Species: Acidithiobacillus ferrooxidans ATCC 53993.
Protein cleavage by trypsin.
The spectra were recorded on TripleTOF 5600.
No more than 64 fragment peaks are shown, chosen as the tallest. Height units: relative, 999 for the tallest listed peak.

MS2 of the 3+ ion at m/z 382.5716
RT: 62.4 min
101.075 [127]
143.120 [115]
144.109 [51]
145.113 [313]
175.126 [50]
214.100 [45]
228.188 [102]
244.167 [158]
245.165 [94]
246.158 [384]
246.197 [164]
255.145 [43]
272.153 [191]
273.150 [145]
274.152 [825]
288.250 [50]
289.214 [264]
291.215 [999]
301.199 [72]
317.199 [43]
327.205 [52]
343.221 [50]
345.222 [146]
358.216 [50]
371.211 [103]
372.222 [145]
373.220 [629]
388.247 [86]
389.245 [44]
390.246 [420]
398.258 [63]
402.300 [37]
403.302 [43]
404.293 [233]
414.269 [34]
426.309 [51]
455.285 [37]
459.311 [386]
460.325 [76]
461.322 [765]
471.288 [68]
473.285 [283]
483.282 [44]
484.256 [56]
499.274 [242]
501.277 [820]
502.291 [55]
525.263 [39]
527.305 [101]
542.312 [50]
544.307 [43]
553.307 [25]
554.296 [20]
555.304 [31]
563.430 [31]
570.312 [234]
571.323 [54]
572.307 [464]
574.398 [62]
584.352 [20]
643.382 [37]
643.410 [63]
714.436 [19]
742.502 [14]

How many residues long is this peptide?
It contains 8 residues.

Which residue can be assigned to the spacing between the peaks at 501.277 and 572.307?
The residue matching the gap of 71.030 is alanine (A), residue mass 71.037.

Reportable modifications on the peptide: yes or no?
Yes. Reportable: an iTRAQ 4-plex tag on the N-terminus and an iTRAQ 4-plex tag on K8.

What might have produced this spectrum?
(itraq4)-EVQALGLK(itraq4)
Conf.: 0.99

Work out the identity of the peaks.
- 246.158: a1+
- 274.152: b1+
- 291.215: y1+
- 345.222: a2+
- 373.220: b2+
- 404.293: y2+
- 461.322: y3+
- 473.285: a3+
- 484.256: b3-NH3+
- 501.277: b3+
- 554.296: b4-H2O+
- 572.307: b4+
- 574.398: y4+

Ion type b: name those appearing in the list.
b1, b2, b3 and b4.

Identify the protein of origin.
5-methyltetrahydropteroyltriglutamate--homocysteine methyltransferase (metE, B5ELU7), residues 144 to 151.